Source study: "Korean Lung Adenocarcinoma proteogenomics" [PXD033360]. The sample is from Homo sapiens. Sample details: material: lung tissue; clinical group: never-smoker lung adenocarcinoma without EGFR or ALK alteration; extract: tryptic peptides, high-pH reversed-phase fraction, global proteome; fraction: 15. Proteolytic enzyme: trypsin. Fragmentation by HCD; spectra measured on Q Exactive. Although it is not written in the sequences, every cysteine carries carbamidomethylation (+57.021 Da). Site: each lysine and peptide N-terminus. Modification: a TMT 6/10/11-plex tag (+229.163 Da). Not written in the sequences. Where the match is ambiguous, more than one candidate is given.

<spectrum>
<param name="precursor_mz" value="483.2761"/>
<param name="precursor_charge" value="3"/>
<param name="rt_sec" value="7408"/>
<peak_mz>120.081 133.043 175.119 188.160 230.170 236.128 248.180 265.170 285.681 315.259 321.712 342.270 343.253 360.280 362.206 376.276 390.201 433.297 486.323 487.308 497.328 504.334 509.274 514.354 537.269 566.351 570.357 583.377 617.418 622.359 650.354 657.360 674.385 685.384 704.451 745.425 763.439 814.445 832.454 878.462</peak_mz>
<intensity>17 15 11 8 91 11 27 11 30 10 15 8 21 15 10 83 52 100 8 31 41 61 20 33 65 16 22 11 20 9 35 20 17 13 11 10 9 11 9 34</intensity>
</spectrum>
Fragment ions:
376.276 y(1) +K
433.297 y(2) +G
570.357 y(3) +H
285.681 y(3)++
685.384 y(4) +D
390.201 b(1) +C
537.269 b(2) +F
650.354 b(3) +I
763.439 b(4) +L
878.462 b(5) +D
745.425 b(4)-H2O
362.206 a(1)
509.274 a(2)
622.359 a(3)
120.081 imm(F)
133.043 imm(C(cam))
230.170 tag ion
Best candidate: CFILDHGK
ID confidence: 99%
Modified residues: only the fixed ones | Calculated monoisotopic mass: 1446.8059 Da | Intensity explained: 59% | Cleavages seen: 7 of 7 | Specificity: one end was not made by the enzyme | Stretches of unproven order: none